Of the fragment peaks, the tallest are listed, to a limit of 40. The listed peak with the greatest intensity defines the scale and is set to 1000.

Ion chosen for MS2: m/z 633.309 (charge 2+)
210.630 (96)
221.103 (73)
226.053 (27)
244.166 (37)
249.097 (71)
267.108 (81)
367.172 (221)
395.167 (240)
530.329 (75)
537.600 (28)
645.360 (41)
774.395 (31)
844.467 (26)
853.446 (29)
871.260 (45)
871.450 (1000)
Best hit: AGEHPEDILER, probability 0.90
PTMs: none | Theoretical neutral mass: 1264.6048 Da | Intensity explained: 84% | Bond coverage: 4 of 10 | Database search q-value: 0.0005 | From protein: NAD(P)H-quinone oxidoreductase subunit I (ndhI, Q8KX59) | Residues whose order the peaks leave open: A1-H4, I8-R11
Peaks accounted for:
530.329,y4+
645.360,y5+ +D
774.395,y6+ +E
871.450,y7+ +P
395.167,b4+
853.446,y7-H2O+
367.172,a4+
249.097,int. EH-H2O
267.108,int. EH

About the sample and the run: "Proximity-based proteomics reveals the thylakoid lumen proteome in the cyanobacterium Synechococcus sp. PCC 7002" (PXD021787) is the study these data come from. Species listed for the study: Synechococcus sp. and Picosynechococcus sp. PCC 7002. Sample conditions: strain: PCC 7002; material: cells; medium: A+ medium, 37 °C, continuous light; treatment: biotin-phenol 2.5 mM 30 min then H2O2 10 mM 1 min (APEX2 labelling); extract: streptavidin enrichment of biotinylated proteins, on-bead trypsin digest. Protein cleavage by trypsin. Data acquired on Q Exactive HF-X. Fragment peaks have been charge-reduced to 1+ wherever their charge could be determined.